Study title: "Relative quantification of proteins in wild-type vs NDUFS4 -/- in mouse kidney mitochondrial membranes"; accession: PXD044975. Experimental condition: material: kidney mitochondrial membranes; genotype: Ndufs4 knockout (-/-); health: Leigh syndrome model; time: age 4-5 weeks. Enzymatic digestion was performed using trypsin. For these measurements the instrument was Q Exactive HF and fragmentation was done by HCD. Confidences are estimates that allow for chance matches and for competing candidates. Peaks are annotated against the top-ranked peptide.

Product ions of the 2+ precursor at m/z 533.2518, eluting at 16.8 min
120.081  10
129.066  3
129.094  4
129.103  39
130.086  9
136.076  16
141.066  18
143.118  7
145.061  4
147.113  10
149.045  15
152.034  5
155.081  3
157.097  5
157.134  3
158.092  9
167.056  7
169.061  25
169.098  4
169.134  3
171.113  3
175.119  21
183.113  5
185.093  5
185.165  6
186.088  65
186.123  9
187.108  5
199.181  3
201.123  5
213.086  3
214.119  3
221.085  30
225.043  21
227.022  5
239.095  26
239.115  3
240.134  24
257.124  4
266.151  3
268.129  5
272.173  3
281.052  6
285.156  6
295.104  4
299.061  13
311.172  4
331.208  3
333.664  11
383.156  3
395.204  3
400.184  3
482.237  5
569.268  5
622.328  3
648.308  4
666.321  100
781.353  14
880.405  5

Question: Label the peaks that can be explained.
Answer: 136.076 = imm. Y, 145.061 = int(SG), 157.097 = int(PS-CO), 158.092 = a2, 169.061 = b2-NH3, 175.119 = y1, 185.093 = int(PS), 186.088 = b2, 186.123 = int(NV-CO), 213.086 = int(DP), 214.119 = int(NV), 268.129 = b3-NH3, 285.156 = b3, 333.664 = y6++, 383.156 = b4-NH3, 395.204 = y3, 400.184 = b4, 482.237 = y4, 569.268 = y5, 648.308 = y6-H2O, 666.321 = y6, 781.353 = y7

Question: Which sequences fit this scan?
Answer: ANVDPSSGYR (very strong, 99%)

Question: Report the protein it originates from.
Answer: Short/branched chain specific acyl-CoA dehydrogenase, mitochondrial (Acadsb, Q9DBL1), residues 221 to 230.

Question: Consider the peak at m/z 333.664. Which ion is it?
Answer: The annotation at m/z 333.664 is y6++, which stands for the last 6 residues (PSSGYR), charge 2+.